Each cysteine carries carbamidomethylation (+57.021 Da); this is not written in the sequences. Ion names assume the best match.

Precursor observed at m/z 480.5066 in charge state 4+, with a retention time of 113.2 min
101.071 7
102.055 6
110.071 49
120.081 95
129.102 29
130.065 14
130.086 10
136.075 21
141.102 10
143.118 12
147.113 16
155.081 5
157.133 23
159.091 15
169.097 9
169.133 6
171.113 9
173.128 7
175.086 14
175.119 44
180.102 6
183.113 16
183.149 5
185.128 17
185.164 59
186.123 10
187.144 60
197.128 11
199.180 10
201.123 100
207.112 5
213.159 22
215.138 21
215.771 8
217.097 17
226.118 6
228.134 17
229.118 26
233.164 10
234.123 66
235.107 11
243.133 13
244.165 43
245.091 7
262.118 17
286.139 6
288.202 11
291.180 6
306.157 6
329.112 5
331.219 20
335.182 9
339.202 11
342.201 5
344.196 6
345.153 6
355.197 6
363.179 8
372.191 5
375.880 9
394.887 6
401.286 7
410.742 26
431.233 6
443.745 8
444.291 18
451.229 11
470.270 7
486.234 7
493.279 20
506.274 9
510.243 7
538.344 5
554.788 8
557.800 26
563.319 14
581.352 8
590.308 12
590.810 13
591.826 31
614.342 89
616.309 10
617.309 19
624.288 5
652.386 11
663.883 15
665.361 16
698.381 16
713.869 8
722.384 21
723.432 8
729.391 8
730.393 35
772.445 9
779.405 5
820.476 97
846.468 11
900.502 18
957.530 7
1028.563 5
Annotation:
110.071 Imm-H
120.081 Imm-F
175.119 y1+
226.118 GPA internal
234.123 a2+
245.091 b2-NH3+
262.118 b2+
288.202 y2+
291.180 y5++
306.157 PAH internal
345.153 b3-H2O+
363.179 GPAH internal
375.880 y11+++
394.887 y12+++
410.742 y8++
444.291 y4+
506.274 y10-NH3++
563.319 y11++
581.352 y5+
591.826 y12++
652.386 y6+
665.361 y13++
713.869 y14-NH3++
722.384 y14++
723.432 y7+
820.476 y8+
957.530 y9+
1028.563 y10+
Proposed peptide: NFTLNFGPAHPAAHGVLR
Confidence in the match: 99%
Could also be: none close
Formula: C88H131N27O22
Share of listed intensity explained: 35%
Bond coverage: 14 of 17
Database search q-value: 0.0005
Residues whose order the peaks leave open: N1-F2, T3-L4, G15-V16

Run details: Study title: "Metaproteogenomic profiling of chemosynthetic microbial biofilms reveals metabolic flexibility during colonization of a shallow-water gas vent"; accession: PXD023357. Sample details: organism: microbial mat metagenome (Epsilon- and Gammaproteobacteria); material: filamentous microbial biofilm; setting: shallow-water marine gas vent, about 3 m depth; extract: total protein, Laemmli buffer and urea, in-gel trypsin digest; method: label-free nanoLC-MS/MS, C18, Q Exactive HF, data-dependent acquisition. enzyme=trypsin.